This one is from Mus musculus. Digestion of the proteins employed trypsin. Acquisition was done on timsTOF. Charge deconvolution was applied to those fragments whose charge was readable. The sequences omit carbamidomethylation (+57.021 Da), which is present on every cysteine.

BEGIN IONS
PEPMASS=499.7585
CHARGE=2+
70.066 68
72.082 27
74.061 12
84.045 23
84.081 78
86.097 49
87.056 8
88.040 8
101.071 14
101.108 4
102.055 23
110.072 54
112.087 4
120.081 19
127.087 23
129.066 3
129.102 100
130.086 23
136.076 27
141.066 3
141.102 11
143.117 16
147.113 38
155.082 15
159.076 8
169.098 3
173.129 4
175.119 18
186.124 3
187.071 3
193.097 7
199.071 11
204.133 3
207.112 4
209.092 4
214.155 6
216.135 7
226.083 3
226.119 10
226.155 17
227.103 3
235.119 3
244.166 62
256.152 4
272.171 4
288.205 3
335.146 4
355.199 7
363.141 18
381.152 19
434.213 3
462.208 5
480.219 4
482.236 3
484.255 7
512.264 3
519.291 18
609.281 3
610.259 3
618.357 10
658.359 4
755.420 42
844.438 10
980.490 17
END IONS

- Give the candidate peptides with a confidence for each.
  ENHVFQPK [firm]

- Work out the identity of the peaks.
  70.066 (P immonium) | 72.082 (V immonium) | 84.045 (E-H2O immonium) | 84.081 (K-NH3 immonium) | 87.056 (N immonium) | 101.071 (Q immonium) | 101.108 (K immonium) | 102.055 (a1) | 110.072 (H immonium) | 120.081 (F immonium) | 129.102 (y1-H2O) | 130.086 (y1-NH3) | 147.113 (y1) | 226.083 (b2-H2O) | 226.119 (internal QP) | 226.155 (y2-H2O) | 244.166 (y2) | 355.199 (y3-NH3) | 363.141 (b3-H2O) | 381.152 (b3) | 462.208 (b4-H2O) | 480.219 (b4) | 512.264 (internal HVFQ) | 519.291 (y4) | 609.281 (b5-H2O) | 610.259 (b5-NH3) | 618.357 (y5) | 755.420 (y6)

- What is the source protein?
  ATP-binding cassette sub-family C member 8 (Abcc8, B2RUS7), residues 330 to 337 (shared; other genes: 1).

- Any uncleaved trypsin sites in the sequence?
  No missed cleavages.

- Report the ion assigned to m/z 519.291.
  The signal at m/z 519.291 corresponds to y4, namely the last 4 residues (FQPK), charge 1+.